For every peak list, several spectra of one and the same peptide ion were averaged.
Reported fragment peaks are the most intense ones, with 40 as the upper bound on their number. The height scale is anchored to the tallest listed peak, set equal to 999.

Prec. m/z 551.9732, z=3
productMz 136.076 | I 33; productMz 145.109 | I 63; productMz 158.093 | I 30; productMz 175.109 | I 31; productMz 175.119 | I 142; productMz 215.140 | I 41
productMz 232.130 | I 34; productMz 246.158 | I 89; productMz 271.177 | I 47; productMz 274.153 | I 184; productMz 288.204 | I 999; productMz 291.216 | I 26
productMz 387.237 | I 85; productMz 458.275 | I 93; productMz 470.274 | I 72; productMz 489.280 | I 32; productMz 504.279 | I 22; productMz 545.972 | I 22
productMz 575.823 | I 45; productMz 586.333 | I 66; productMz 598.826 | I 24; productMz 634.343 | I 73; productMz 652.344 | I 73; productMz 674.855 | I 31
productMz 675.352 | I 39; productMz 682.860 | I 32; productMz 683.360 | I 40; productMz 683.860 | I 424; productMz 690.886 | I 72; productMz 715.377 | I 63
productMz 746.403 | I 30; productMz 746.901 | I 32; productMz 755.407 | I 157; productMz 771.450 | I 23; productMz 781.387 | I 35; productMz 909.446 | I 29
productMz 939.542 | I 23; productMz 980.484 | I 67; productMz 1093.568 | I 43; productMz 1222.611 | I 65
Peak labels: 175.119 y1 +R | 288.204 y2 +L | 504.279 y4 +TD | 939.542 y6 +YK[iTRAQ4plex] | 470.274 y6²⁺ | 598.826 y8²⁺ +QE | 634.343 y9²⁺ +A | 690.886 y10²⁺ +I | 274.153 b1 +[iTRAQ4plex]-E | 387.237 b2 +I | 458.275 b3 +A | 586.333 b4 +Q | 715.377 b5 +E | 575.823 b7²⁺ +YK[iTRAQ4plex] | 683.860 b9²⁺ +TD | 158.093 y1-NH3 | 271.177 y2-NH3 | 674.855 b9-H2O²⁺ | 675.352 b9-NH3²⁺ | 246.158 a1 | 545.972 parent-H2O³⁺ | 489.280 internal K[iTRAQ4plex]TD | 652.344 internal YK[iTRAQ4plex]TD | 136.076 imm(Y) | 145.109 cleaved tag
Possible peptides: {"[iTRAQ4plex]-EIAQEYK[iTRAQ4plex]TDLR": "99%"}
Modifications: an iTRAQ 4-plex tag on the N-terminus and an iTRAQ 4-plex tag on K7
Backbone bonds with an ion: 8 of 10

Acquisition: The origin of the sample is Plasmodium falciparum. Fragmentation | HCD.